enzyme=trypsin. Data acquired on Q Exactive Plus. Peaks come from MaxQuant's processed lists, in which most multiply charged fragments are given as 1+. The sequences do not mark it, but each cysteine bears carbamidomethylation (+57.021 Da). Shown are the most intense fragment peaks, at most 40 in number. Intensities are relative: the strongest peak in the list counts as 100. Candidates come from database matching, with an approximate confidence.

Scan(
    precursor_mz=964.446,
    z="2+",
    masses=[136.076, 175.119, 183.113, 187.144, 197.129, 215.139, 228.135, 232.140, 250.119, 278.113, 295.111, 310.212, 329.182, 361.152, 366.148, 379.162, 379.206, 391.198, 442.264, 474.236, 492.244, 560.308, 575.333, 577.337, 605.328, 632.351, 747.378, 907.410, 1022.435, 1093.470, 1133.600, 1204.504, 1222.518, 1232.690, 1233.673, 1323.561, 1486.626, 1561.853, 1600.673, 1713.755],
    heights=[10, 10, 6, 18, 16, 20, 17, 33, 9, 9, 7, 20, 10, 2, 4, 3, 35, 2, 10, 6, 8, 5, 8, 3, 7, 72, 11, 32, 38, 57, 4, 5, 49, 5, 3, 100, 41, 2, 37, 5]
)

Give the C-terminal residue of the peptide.
That is arginine (R).

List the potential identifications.
LTLNYTEADCDGPVFGR
P(correct): 99%

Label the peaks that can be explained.
y12 = 1323.561 | y6 = 632.351 | y10 = 1093.470 | y11 = 1222.518 | y13 = 1486.626 | y9 = 1022.435 | y14 = 1600.673 | y3 = 379.206 | y2 = 232.140 | y8 = 907.410 | b2 = 215.139 | b3-18 = 310.212 | a2 = 187.144 | int LN = 228.135 | b2-18 = 197.129 | y7 = 747.378 | y1 = 175.119 | b4 = 442.264 | int TLN = 329.182 | immonium Y = 136.076 | int NY-28 = 250.119 | int NY = 278.113 | int TLNY = 492.244 | y5 = 575.333 | b5 = 605.328 | y11-18 = 1204.504 | y15 = 1713.755 | a5 = 577.337 | int NYT = 379.162 | int LNY = 391.198 | int NYT-18 = 361.152

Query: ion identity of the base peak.
You are looking at y12 at m/z 1323.561, which corresponds to the last 12 residues (TEADCDGPVFGR), charge 1+.

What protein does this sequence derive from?
Cobyrinate a,c-diamide synthase (cbiA, A0A060HGA2), residues 373 to 389.

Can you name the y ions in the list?
y1, y2, y3, y5, y6, y7, y8, y9, y10, y11, y12, y13, y14 and y15.

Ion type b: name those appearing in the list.
b2, b4 and b5.